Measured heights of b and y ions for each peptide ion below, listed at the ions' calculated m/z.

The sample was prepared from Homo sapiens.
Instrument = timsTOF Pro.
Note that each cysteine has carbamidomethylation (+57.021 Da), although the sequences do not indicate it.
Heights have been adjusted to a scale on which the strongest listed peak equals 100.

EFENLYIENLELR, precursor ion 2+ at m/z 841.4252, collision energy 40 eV
(277.118;39) b2|(406.161;37) b3|(417.246;42) y3|(520.204;38) b4|(530.330;28) y4|(633.288;100) b5|(644.373;23) y5|(773.415;77) y6
(796.351;31) b6|(886.499;49) y7|(909.435;10) b7|(1049.563;65) y8|(1152.521;23) b9|(1162.647;23) y9|(1276.690;25) y10

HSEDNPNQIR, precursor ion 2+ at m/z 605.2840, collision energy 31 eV
(583.211;79) b5|(627.357;100) y5|(680.263;46) b6|(741.400;39) y6|(794.306;31) b7|(922.365;22) b8|(985.470;100) y8|(1072.502;31) y9

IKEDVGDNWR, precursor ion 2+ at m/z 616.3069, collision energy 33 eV
(475.241;91) y3|(486.256;100) b4|(585.324;28) b5|(590.268;35) y4|(647.290;46) y5|(746.358;44) y6|(861.385;85) y7|(990.428;62) y8

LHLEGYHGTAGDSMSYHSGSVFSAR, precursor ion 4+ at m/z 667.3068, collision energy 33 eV
(251.150;49) b2|(364.234;54) b3|(474.238;41) y9²⁺|(504.749;89) b9²⁺|(555.770;69) y10²⁺|(599.286;43) y11²⁺|(626.291;68) b12²⁺|(666.357;43) y6
(669.807;100) b13²⁺|(713.362;29) b6|(723.378;21) y7|(735.328;49) b14²⁺|(810.410;22) y8|(829.865;56) y16²⁺|(908.900;12) y18²⁺|(947.469;37) y9
(977.429;39) y19²⁺|(1110.533;23) y10|(1197.565;51) y11

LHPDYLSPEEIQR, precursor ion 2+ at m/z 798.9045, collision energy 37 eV
(303.178;100) y2|(416.262;53) y3|(463.230;50) b4|(739.377;87) b6|(771.400;40) y6|(858.432;89) y7|(1052.505;37) b9|(1346.659;42) y11

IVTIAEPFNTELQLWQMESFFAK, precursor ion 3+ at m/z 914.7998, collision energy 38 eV
(314.207;63) b3|(498.329;58) b5|(512.287;46) y4|(599.319;68) y5|(627.371;55) b6|(728.361;44) y6|(859.402;81) y7|(936.453;90) y15²⁺
(987.460;88) y8|(1009.988;100) y16²⁺|(1173.540;56) y9

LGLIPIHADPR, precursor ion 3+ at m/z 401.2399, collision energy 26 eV
(272.172;56) y2|(458.236;36) y4|(595.295;44) y5|(708.379;19) y6|(805.432;100) y7|(918.516;25) y8

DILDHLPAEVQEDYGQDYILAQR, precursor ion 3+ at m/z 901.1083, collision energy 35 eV
(374.215;53) y3|(457.229;44) b4|(487.299;46) y4|(503.769;84) y8²⁺|(600.383;38) y5|(613.812;100) y10²⁺|(707.372;30) b6|(735.847;67) y12²⁺
(738.354;48) b13²⁺|(763.446;44) y6|(875.462;31) b8|(878.473;29) y7|(912.426;49) b16²⁺|(1004.505;40) b9|(1006.532;49) y8|(1063.553;30) y9
(1103.573;38) b10|(1180.561;53) y20²⁺|(1475.701;34) b13

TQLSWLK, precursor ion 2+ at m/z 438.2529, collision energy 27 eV
(230.114;53) b2|(260.197;56) y2|(343.198;62) b3|(446.276;100) y3|(533.308;71) y4|(646.392;44) y5|(774.451;21) y6

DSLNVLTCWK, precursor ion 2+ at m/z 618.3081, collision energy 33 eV
(430.193;56) b4|(493.223;34) y3|(529.262;100) b5|(594.270;39) y4|(642.346;53) b6|(707.354;49) y5|(806.423;46) y6|(903.424;39) b8
(920.466;40) y7|(1033.550;53) y8

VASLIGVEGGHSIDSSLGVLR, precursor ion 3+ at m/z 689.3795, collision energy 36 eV
(258.145;12) b3|(288.203;6) y2|(371.229;8) b4|(387.271;4) y3|(444.293;7) y4|(484.313;7) b5|(523.796;4) y10²⁺|(541.334;3) b6
(557.377;13) y5|(592.325;3) y11²⁺|(620.836;14) y12²⁺|(640.403;7) b7|(644.409;14) y6|(649.347;25) y13²⁺|(668.349;3) b14²⁺|(711.865;4) b15²⁺
(713.868;28) y14²⁺|(731.441;24) y7|(755.381;3) b16²⁺|(763.402;13) y15²⁺|(769.445;4) b8|(791.913;100) y16²⁺|(840.434;5) b18²⁺|(846.468;39) y8
(848.455;55) y17²⁺|(889.968;5) b19²⁺|(904.997;8) y18²⁺|(946.510;2) b20²⁺|(948.513;4) y19²⁺|(959.552;20) y9|(984.031;20) y20²⁺|(1020.547;1) b11
(1046.584;26) y10|(1183.643;4) y11|(1240.664;10) y12|(1297.686;9) y13|(1422.722;3) b15|(1426.729;8) y14|(1509.754;3) b16|(1525.797;1) y15
(1582.818;4) y16

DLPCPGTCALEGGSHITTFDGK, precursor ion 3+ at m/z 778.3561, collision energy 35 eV
(204.134;69) y2|(319.161;21) y3|(459.738;35) y8²⁺|(466.230;36) y4|(486.202;33) b4|(503.254;21) y9²⁺|(560.275;64) y11²⁺|(567.277;15) y5
(624.796;26) y12²⁺|(668.325;27) y6|(681.338;22) y13²⁺|(781.409;24) y7|(796.872;25) y15²⁺|(847.396;12) y16²⁺|(875.907;17) y17²⁺|(924.433;100) y18²⁺
(972.391;21) b9|(1004.449;28) y19²⁺|(1052.975;48) y20²⁺|(1062.521;12) y10|(1093.978;30) b21²⁺|(1119.543;45) y11|(1248.585;14) y12|(1361.670;13) y13
(1432.707;3) y14|(1592.737;8) y15

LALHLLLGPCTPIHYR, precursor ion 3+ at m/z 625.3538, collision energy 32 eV
(435.271;78) b4|(473.732;62) y7²⁺|(475.241;58) y3|(522.258;64) y8²⁺|(548.355;75) b5|(550.769;100) y9²⁺|(588.325;43) y4|(595.342;69) b11²⁺
(607.311;42) y10²⁺|(661.440;43) b6|(685.378;59) y5|(700.410;29) b13²⁺|(774.524;38) b7|(786.426;42) y6|(831.545;55) b8|(845.466;32) y14²⁺
(946.456;49) y7|(1043.509;29) y8|(1100.531;27) y9|(1189.676;79) b11|(1326.699;25) y11